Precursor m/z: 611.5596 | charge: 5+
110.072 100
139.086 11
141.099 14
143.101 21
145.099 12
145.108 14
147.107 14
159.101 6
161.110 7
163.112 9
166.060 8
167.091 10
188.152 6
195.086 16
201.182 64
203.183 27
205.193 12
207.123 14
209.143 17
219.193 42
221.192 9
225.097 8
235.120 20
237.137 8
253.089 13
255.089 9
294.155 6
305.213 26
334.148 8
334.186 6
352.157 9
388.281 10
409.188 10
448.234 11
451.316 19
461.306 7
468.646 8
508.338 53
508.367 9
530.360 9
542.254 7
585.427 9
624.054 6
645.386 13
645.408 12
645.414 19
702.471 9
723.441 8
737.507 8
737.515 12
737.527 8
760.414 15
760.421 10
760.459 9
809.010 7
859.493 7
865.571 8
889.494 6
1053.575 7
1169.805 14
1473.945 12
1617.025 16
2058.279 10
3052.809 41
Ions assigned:
451.316: y1
508.338: y2
645.408: y3
760.421: y4
859.493: y5
1053.575: y7
737.515: b1
1169.805: b2
702.471: b4(2+)
468.646: b4(3+)
1617.025: b6
809.010: b6(2+)
865.571: b7(2+)
2058.279: b11
294.155: internal GHV
334.186: internal PHV
110.072: imm H
305.213: whole tag
Interpretation: [iTRAQ8plex]-K[iTRAQ8plex]K[iTRAQ8plex]PHVNIGTIGHVDHGK[iTRAQ8plex] (99%)
Modified residues: an iTRAQ 8-plex tag on the N-terminus, an iTRAQ 8-plex tag on K1, an iTRAQ 8-plex tag on K2 and an iTRAQ 8-plex tag on K17 | Chemical formula: C109[13C]28H229N39[15N]4O34 | Calculated monoisotopic mass: 3052.8333 Da | Precursor mass error: -23.4 ppm | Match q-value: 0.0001

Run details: In terms of species, the sample is from Arachis hypogaea. Recorded for this sample: run type: fraction series; material: shell; extract: high-pH reversed-phase peptide fraction; itraq channels: mixed treatment conditions. Proteins were cut into peptides with trypsin. The spectra were recorded on TripleTOF 5600.